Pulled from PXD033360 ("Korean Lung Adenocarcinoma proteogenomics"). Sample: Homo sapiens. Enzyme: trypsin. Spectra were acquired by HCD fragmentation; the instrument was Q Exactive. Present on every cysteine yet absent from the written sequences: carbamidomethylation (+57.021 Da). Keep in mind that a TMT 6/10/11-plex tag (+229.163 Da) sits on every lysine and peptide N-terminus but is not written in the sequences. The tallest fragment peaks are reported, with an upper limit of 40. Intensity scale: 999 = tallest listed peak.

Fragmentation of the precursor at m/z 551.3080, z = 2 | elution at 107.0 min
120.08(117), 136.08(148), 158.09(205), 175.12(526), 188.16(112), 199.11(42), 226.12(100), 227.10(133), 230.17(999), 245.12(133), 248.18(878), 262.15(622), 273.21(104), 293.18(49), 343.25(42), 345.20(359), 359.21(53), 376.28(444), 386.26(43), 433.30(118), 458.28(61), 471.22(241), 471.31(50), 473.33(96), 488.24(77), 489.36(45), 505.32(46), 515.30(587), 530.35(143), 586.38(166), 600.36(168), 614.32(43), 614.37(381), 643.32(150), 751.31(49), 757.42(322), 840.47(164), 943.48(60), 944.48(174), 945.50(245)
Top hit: DLGVPESR
Certainty: high, 99%
PTMs: only the fixed ones; Chemical formula: C44[13C]4H81N12[15N]O16; Explained intensity: 59%; Bond coverage: 6 of 7; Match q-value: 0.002; From protein: Plexin-B1 (PLXNB1, O43157); Position in protein: 1588-1595
Ion assignments: 175.12: y1, 262.15: y2, 488.24: y4, 757.42: y7, 345.20: b1, 458.28: b2, 515.30: b3, 614.37: b4, 840.47: b6, 158.09: y1-NH3, 245.12: y2-NH3, 471.22: y4-NH3, 586.38: a4, 199.11: internal PE-CO, 227.10: internal PE, 230.17: intact tag